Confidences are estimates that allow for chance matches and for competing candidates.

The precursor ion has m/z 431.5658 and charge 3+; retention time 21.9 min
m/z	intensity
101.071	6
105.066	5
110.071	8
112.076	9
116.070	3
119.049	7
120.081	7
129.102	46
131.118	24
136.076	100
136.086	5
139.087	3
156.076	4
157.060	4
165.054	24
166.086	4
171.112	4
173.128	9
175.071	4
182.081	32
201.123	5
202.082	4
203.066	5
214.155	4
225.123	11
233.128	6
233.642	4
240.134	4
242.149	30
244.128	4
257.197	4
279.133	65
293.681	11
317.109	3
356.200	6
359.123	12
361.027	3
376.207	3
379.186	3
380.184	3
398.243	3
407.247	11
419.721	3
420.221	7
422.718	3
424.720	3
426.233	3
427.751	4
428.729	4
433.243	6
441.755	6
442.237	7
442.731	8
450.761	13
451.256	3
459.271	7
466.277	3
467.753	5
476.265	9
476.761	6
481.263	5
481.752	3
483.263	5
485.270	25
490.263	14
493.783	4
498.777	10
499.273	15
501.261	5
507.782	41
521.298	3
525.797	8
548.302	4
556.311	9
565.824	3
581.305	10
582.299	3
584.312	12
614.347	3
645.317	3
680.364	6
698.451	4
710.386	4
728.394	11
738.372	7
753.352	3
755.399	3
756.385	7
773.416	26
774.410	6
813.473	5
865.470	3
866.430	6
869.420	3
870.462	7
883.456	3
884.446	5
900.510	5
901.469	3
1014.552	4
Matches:
1) LQKKSIDSNPY: 0.99
Mods: none
Calculated monoisotopic mass: 1291.6772 Da
Explained intensity: 45%
Cleavages seen: 6 of 10
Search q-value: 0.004
From protein: Vesicle-fusing ATPase (NSF, P46459)
Residues: 102-112
Measured neutral mass: 1291.676 Da
Stretches of unproven order: L1-Q2, K3-I6
Fragment annotation: 101.07 [imm(Q)], 136.08 [imm(Y)], 173.13 [int. SI-CO], 175.07 [int. DS-CO], 182.08 [y1], 201.12 [int. SI], 202.08 [int. SN], 203.07 [int. DS], 214.16 [a2], 225.12 [b2-NH3], 242.15 [b2], 257.20 [int. KK], 279.13 [y2], 317.11 [int. DSN], 398.24 [b7-H2O(2+)], 407.25 [b7(2+)], 441.76 [b8-H2O(2+)], 450.76 [b8(2+)], 498.78 [b9-H2O(2+)], 499.27 [b9-NH3(2+)], 507.78 [b9(2+)], 556.31 [b10(2+)], 581.31 [y10-H2O(2+)], 698.45 [b6], 813.47 [b7], 900.51 [b8], 1014.55 [b9]

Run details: Biological source: Homo sapiens. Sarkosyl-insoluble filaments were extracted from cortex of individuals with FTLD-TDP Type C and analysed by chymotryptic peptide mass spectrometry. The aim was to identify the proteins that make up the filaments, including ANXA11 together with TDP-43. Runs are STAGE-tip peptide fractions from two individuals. The sample: material: prefrontal cortex, sarkosyl-insoluble filament extract; clinical group: FTLD-TDP type C; extract: sarkosyl-insoluble, chymotrypsin digest; fraction: 2. The protease here was chymotrypsin. Acquisition details: instrument Q Exactive Plus, fragmentation HCD.